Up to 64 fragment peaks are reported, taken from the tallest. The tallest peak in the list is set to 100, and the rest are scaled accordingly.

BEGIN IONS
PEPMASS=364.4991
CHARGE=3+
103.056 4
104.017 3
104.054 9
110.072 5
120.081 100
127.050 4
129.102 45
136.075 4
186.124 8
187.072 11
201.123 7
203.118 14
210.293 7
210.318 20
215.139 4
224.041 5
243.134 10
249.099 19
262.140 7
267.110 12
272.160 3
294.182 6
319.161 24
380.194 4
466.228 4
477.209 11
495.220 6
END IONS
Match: EHLDMFGDK, firm
Mods: none
Precursor mass error: +0.1 ppm
Intensity explained: 69%
Cleavages seen: 6 of 8
Protein match: Pyruvate carboxylase (pyc, Q9KWU4)
Taxon: Bacillus subtilis
Interpreted peaks:
immonium F	120.081
y1-H2O+	129.102
y3+	319.161
b2-H2O+	249.099
b2+	267.110
b4-H2O+	477.209
immonium M	104.054
y2+	262.140
b4+	495.220
immonium H	110.072
b3+	380.194
y4+	466.228

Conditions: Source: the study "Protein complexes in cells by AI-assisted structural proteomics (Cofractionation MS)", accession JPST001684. Source organism: Bacillus subtilis subsp. subtilis str. 168. Recorded for this sample: strain: 168. Digestion was done with trypsin. MS used: Q Exactive.